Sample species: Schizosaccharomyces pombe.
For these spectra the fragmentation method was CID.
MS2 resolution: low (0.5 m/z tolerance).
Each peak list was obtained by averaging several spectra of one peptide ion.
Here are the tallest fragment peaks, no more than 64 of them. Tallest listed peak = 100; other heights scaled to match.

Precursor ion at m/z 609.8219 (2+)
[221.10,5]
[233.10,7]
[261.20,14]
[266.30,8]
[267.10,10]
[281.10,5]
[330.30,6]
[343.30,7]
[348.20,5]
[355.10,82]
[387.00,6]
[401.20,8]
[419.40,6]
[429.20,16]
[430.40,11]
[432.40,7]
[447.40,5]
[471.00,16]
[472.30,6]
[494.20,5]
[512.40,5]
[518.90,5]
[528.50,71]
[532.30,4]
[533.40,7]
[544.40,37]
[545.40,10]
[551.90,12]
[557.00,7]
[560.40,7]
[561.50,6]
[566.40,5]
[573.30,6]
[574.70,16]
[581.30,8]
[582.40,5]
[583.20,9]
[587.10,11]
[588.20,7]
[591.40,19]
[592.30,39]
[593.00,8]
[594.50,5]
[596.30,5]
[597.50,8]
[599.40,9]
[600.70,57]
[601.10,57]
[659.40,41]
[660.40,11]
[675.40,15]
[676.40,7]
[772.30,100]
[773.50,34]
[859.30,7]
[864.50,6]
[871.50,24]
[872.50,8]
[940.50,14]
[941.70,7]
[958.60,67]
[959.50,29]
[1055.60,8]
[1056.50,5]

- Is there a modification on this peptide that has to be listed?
  Modifications to report: none.

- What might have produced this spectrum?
  * YPSVIDNSPVK (0.99)

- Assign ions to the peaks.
  233.10: a2
261.20: b2
343.30: y3
348.20: b3
419.40: a4
429.20: b4-H2O
447.40: b4
471.00: y9-H2O++
528.50: y10++
544.40: y5
545.40: y5 isotope
560.40: b5
601.10: p-H2O++
659.40: y6
660.40: y6 isotope
675.40: b6
676.40: b6 isotope
772.30: y7
871.50: y8
872.50: y8 isotope
940.50: y9-H2O
958.60: y9
959.50: y9 isotope

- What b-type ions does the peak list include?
  b2, b3, b4, b5 and b6.

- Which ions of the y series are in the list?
  y3, y5, y6, y7, y8, y9 and y10.

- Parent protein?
  Tyrosine-protein phosphatase 1 (pyp1, P27574), residues 160 to 170.

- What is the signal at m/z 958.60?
  What appears at m/z 958.60 is y9, namely the last 9 residues (SVIDNSPVK), charge 1+.